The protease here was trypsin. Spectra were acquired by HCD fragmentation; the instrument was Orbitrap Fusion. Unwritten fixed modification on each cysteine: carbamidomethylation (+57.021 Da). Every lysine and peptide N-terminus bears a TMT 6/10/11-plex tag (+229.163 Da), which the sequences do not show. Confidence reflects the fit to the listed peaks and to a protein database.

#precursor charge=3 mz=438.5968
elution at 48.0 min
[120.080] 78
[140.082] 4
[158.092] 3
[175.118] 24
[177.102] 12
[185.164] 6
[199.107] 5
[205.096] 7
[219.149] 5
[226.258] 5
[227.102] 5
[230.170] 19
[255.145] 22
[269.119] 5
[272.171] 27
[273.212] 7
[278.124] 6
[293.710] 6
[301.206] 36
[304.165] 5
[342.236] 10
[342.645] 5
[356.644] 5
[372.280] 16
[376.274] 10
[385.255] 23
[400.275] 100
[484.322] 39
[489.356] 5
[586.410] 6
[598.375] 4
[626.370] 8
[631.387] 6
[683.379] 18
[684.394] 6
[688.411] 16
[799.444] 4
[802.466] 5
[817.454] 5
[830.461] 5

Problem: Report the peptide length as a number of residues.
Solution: The peptide is 10 residues long.

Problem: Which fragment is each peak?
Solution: y1 = 175.118, y2 = 272.171, y3 = 385.255, y4 = 484.322, y5 = 631.387, y6 = 688.411, y7 = 817.454, b1 = 301.206, b2 = 400.275, b4 = 626.370, b6 = 830.461, y1-NH3 = 158.092, y2-NH3 = 255.145, y7-H2O = 799.444, a1 = 273.212, a2 = 372.280, a4 = 598.375, a6 = 802.466, internal GF-CO = 177.102, internal PE-CO = 199.107, internal GF = 205.096, internal PE = 227.102, internal GFV = 304.165, imm. F = 120.080, tag ion = 230.170

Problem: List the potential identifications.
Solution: AVPEGFVIPR
Assignment confidence: confident

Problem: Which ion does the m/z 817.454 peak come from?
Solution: The signal at m/z 817.454 corresponds to y7, namely the last 7 residues (EGFVIPR), charge 1+.

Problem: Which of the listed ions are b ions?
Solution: b1, b2, b4 and b6.

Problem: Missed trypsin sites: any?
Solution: Zero.

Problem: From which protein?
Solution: Nicotinamide phosphoribosyltransferase (NAMPT, P43490), residues 118 to 127.